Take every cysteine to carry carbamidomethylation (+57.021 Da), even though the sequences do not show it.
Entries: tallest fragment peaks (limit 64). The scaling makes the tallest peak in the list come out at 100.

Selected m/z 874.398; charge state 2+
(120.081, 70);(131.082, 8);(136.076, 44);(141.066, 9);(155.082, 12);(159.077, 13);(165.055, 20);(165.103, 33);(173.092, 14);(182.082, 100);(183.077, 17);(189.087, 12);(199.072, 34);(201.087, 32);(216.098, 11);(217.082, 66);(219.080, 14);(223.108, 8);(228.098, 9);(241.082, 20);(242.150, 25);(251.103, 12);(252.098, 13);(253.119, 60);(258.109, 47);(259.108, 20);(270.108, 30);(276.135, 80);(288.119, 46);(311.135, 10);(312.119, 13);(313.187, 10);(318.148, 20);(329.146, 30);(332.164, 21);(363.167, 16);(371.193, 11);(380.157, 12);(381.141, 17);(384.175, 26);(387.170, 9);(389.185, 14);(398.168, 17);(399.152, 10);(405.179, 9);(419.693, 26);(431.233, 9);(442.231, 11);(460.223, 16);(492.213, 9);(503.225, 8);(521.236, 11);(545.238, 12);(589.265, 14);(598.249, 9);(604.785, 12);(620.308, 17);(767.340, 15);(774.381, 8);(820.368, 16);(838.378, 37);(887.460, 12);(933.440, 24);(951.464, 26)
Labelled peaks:
120.08 → Imm-F
136.08 → Imm-Y
182.08 → y1
253.12 → y2
259.11 → b2-NH3
270.11 → int EAS-H2O
276.14 → b2
288.12 → int EAS
311.14 → int QEA-H2O
313.19 → int ALQ
318.15 → int AVM[+15.9949]
329.15 → int QEA
332.16 → int M[+15.9949]AL
363.17 → b3
371.19 → int LQE
389.19 → int AVM[+15.9949]A
405.18 → int SAVM[+15.9949]
431.23 → int VM[+15.9949]AL
442.23 → int ALQE
460.22 → int M[+15.9949]ALQ
503.23 → b5-H2O
521.24 → b5
620.31 → b6
767.34 → b7
774.38 → b8-CH4SO
820.37 → b8-H2O
838.38 → b8
887.46 → b9-CH4SO
951.46 → b9
Likeliest peptide: FQSSAVM[+15.9949]ALQEASEAY
Estimated probability: 0.99
Calculated mass: 1746.7771 Da | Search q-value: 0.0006 | Measured neutral mass: 1746.781 Da | Termini: one end was not made by the enzyme

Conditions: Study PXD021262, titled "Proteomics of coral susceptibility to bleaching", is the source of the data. The sample: organism: Montipora capitata; material: coral tissue and skeletal matrix. Cleaved with trypsin. Instrument: Q Exactive; fragmentation: HCD.